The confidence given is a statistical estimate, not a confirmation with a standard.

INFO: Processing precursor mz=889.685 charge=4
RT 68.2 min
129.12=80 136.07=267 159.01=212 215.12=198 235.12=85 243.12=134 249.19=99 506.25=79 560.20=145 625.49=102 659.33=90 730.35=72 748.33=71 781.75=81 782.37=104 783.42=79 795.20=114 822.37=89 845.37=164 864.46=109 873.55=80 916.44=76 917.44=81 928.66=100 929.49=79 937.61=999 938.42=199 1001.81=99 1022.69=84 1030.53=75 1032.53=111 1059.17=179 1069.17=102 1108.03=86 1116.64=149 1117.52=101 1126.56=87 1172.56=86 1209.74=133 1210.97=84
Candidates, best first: {"EILYNDIYNWDNEPSTNTLEVHIHNLRDK": "90%"}
Molecular formula: C157H235N43O52
Explained intensity: 61%
Bonds covered: 11 of 28
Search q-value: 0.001
Annotated peaks:
y_16^2+: 937.61
imm Y: 136.07
imm W: 159.01
a_2: 215.12
y_18^2+: 1059.17
y_14^2+: 845.37
y_19^2+: 1116.64
b_2: 243.12
y_20^2+: 1209.74
y_13^2+: 795.20
y_8: 1032.53
y_6: 782.37
y_16^3+: 625.49
y_16-H2O^2+: 928.66
y_17^2+: 1001.81
y_1-H2O: 129.12
b_6-H2O: 730.35
b_6: 748.33

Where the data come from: enzyme=trypsin. Fragmentation was carried out by HCD, with Orbitrap Fusion as the instrument. Expect fragment mass errors of up to 0.5 m/z.